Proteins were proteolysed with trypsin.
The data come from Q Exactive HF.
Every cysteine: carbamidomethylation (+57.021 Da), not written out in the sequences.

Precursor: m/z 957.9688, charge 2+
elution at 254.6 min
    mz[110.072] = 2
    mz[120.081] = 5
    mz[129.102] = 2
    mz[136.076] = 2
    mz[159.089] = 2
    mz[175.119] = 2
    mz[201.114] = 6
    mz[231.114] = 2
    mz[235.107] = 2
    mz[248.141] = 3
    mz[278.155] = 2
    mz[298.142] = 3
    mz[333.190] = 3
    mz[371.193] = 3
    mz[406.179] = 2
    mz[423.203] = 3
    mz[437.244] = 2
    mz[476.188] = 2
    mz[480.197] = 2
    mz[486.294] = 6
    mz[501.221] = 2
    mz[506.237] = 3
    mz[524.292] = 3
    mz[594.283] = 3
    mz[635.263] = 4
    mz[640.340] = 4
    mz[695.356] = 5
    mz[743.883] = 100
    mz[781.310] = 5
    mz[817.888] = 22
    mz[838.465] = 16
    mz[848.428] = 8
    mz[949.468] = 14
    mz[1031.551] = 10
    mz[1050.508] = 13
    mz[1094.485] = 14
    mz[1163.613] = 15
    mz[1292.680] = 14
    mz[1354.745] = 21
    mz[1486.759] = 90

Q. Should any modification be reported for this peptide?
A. None.

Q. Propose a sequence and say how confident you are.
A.
* AEPMPPELTTWLTDASR (0.99)

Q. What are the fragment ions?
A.
159.089 → Imm-W
175.119 → y1
298.142 → b3
333.190 → y3
437.244 → internal PPEL
695.356 → y12++
743.883 → y13++
848.428 → y7
949.468 → y8
1050.508 → y9
1163.613 → y10
1486.759 → y13

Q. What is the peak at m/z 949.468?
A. At m/z 949.468: y8, corresponding to the last 8 residues (TWLTDASR), charge 1+.